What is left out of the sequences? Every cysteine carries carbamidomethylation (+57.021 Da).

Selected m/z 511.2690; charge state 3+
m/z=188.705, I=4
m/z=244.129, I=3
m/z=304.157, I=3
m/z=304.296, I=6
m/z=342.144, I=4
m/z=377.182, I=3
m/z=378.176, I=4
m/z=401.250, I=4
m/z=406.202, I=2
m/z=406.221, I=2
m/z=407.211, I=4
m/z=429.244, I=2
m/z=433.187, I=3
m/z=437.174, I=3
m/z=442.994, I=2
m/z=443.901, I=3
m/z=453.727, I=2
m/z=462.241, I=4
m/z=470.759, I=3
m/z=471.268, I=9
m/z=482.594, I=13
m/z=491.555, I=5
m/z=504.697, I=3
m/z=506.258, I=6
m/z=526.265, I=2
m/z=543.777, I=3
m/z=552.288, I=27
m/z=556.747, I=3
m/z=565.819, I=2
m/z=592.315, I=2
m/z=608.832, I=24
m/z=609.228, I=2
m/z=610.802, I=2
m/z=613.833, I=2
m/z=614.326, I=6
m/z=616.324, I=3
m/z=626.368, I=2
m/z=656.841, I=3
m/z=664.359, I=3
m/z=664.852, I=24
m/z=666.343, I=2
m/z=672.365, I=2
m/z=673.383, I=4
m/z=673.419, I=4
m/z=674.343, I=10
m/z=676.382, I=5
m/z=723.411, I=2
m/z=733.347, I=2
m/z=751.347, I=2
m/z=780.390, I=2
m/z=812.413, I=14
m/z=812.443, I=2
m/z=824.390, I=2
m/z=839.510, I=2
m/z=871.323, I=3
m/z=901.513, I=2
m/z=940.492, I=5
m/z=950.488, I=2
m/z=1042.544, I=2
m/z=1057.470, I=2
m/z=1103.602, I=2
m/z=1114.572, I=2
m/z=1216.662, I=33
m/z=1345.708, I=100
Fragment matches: y6 812.413, y7 940.492, y7^2 470.759, y8^2 552.288, y9 1216.662, y9^2 608.832, y9^3 406.221, y10 1345.708, b4 429.244, b5 592.315, y7-17^2 462.241, y8-17^2 543.777, y10-18^2 664.359, y10-17^2 664.852, int(EIY) 406.202
Rank 1: SVEIYKHNKEER
Assignment confidence: 99%
Other candidates: nothing close
Modified residues: none | Monoisotopic mass: 1530.7791 Da | Precursor mass error: +4.0 ppm | Matched intensity: 60% | Cleavages seen: 5 of 11 | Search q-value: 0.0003 | Residues the ladder does not order: S1-V2, H7-R12

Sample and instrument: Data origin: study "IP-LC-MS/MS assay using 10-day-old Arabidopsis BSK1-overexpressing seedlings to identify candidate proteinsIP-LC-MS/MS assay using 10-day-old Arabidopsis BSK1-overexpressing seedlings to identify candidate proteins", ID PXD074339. In terms of species, the sample is from Arabidopsis thaliana. Protease used: trypsin. Acquisition details: instrument timsTOF Pro, fragmentation CID.